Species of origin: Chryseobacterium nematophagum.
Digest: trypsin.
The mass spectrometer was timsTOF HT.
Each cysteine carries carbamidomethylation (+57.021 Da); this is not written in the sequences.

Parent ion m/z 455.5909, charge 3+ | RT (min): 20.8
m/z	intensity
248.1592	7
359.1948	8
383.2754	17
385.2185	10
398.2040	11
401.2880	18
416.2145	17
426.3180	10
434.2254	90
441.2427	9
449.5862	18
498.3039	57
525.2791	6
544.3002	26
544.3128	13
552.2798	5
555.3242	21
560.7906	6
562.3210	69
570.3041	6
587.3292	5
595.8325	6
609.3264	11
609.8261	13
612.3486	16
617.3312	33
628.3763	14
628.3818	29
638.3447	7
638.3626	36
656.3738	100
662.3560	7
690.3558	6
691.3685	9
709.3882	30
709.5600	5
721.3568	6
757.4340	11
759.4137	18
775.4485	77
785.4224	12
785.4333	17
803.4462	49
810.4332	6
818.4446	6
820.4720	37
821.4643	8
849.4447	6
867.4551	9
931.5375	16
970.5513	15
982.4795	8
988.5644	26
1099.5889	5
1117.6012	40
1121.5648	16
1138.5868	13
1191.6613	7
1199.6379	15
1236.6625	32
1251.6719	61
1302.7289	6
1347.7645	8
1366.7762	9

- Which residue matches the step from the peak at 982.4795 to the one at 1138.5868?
  The difference is 156.1073, which corresponds to arginine (R), residue mass 156.1011.

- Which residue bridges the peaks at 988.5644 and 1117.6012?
  The step is 129.0368; glutamate (E) has residue mass 129.0426 and matches it.

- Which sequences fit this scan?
  LLRN[Deamidated]GTFKGETK, 0.99

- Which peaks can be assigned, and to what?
  248.1592	y2
359.1948	y3-H2O
383.2754	b3
385.2185	int LRN[Deamidated]
416.2145	y4-H2O
434.2254	y4
449.5862	precursor-H2O^3
498.3039	b4
544.3128	y5-H2O
555.3242	b5
560.7906	y10-H2O^2
562.3210	y5
609.8261	b11^2
617.3312	y11-H2O^2
628.3763	a6
638.3626	b6-H2O
656.3738	b6
691.3685	y6-H2O
709.3882	y6
775.4485	a7
785.4333	b7-H2O
803.4462	b7
810.4332	y7
849.4447	y8-H2O
867.4551	y8
931.5375	b8
970.5513	b9-H2O
982.4795	y9
988.5644	b9
1099.5889	b10-H2O
1117.6012	b10
1121.5648	y10-NH3
1138.5868	y10
1251.6719	y11

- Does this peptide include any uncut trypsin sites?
  2, on the C-terminal side of R3 and K8.

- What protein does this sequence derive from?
  T9SS C-terminal target domain-containing protein (D1631_16415, A0A3M7TIM7), residues 691 to 702 (other genes whose proteins hold it: 1).

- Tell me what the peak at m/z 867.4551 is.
  Peak at m/z 867.4551, assigned y8: the last 8 residues (GTFKGETK), charge 1+.